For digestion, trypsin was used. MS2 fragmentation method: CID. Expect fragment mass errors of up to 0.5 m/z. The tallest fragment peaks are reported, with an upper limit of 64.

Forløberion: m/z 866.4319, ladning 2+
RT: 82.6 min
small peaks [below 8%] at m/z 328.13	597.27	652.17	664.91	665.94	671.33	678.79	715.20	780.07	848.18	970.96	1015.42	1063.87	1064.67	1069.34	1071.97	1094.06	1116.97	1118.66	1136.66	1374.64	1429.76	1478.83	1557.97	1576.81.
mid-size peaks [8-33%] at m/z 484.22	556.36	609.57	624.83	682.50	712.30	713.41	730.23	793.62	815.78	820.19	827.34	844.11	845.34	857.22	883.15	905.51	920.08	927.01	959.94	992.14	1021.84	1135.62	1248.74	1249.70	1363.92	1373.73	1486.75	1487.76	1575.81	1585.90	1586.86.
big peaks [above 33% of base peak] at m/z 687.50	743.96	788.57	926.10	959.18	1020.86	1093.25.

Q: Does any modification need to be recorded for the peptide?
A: Yes, the peptide is modified: carbamidomethylation on the N-terminus.

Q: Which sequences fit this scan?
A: (cam)-VPDDLDDFNREIVK
Confidence: fairly high

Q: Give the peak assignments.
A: 484.22 is b4; 597.27 is b5; 624.83 is y10^2; 682.50 is y11^2; 687.50 is b11^2; 712.30 is b6; 743.96 is b12^2; 788.57 is y13^2; 793.62 is b13^2; 827.34 is b7; 905.51 is y7; 1020.86 is y8; 1021.84 is y8 isotope; 1118.66 is y9-17; 1135.62 is y9; 1136.66 is y9 isotope; 1248.74 is y10; 1249.70 is y10 isotope; 1363.92 is y11; 1373.73 is b11; 1374.64 is b11 isotope; 1478.83 is y12; 1486.75 is b12; 1487.76 is b12 isotope; 1575.81 is y13; 1576.81 is y13 isotope; 1585.90 is b13; 1586.86 is b13 isotope

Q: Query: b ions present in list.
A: b4, b5, b6, b7, b11, b12 and b13.

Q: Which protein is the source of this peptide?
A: Uncharacterized protein SAV1875 (SAV1875, P0A0K0), residues 155 to 168.

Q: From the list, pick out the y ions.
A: y7, y8, y9, y10, y11, y12 and y13.

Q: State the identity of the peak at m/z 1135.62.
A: The identity of the m/z 1135.62 peak is y9: the last 9 residues (DDFNREIVK), charge 1+.